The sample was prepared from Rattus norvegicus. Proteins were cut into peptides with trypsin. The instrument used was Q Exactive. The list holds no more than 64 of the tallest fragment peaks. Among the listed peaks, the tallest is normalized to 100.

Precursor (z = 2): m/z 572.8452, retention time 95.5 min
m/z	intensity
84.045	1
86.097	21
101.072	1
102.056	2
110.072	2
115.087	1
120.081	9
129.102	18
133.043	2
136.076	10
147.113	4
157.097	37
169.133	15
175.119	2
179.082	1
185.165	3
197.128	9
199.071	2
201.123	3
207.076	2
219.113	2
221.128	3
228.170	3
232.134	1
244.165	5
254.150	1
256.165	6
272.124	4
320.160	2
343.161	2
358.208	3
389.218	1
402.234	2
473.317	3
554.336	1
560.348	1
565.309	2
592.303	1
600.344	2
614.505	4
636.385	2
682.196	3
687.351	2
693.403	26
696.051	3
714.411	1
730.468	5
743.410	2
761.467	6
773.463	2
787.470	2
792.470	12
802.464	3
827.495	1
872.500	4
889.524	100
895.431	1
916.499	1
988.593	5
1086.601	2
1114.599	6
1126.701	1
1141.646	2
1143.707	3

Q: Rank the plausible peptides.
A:
1. [Carbamyl]-LVPVGYGIRK - 90%

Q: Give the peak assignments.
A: 889.524 y8+ | 157.097 b1+ | 693.403 y6+ | 86.097 Imm-L/I | 129.102 a1+ | 169.133 int. VP-CO | 792.470 y7+ | 136.076 Imm-Y | 197.128 int. VP | 256.165 b2+ | 988.593 y9+ | 872.500 y8-NH3+ | 147.113 y1+ | 228.170 a2+ | 473.317 y4+ | 636.385 y5+ | 320.160 int. VGY | 254.150 int. PVG

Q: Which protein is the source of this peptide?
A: Elongation factor 1-delta (Eef1d, Q68FR9), residues 233 to 242; it is shared, with other genes numbering 1.

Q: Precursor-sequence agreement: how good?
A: theoretical_mz=572.8455; error=-0.5 ppm.

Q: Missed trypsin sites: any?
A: 1 skipped, after R9.

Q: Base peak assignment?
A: The ion y8+ accounts for m/z 889.524: the last 8 residues (PVGYGIRK), charge 1+.